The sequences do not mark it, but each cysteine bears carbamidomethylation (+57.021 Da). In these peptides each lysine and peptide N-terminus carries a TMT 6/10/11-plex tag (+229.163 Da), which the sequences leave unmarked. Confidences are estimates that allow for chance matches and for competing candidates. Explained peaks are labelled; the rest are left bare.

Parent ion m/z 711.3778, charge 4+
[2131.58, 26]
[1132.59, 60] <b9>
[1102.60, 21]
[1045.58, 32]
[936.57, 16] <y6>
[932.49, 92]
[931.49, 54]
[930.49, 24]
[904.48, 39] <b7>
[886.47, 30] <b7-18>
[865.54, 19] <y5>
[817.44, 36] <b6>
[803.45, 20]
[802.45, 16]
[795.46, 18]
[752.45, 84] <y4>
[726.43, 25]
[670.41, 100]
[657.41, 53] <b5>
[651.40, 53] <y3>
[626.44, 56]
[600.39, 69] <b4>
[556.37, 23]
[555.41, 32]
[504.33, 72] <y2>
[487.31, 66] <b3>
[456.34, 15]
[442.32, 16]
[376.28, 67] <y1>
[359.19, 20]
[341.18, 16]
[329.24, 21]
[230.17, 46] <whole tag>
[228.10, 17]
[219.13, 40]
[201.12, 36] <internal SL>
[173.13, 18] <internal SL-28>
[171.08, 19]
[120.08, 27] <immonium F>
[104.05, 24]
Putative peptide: GSLLGCSIDITSAADSEAITFQK, secure
PTMs: only the fixed ones
Chemical formula: C117[13C]8H206N28[15N]2O42S
Calculated mass: 2841.4836 Da
Bonds covered: 12 of 22
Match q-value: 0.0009
From protein: Calpain-2 catalytic subunit (CAPN2, P17655)
Position in protein: 235-257
Measured neutral mass: 2841.482 Da
Order not fixed by the main ion series: G1-L3, I8-D9, I10-E17

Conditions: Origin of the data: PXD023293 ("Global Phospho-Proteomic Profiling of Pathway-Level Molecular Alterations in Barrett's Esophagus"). Species sampled: Homo sapiens. The sample: material: esophageal biopsy; multiplexed: Barrett's esophagus, paired adjacent normal and non-Barrett's control biopsies. Protease used: trypsin. Mass spectrometer: Q Exactive HF-X. Peaks come from MaxQuant's processed lists, in which most multiply charged fragments are given as 1+.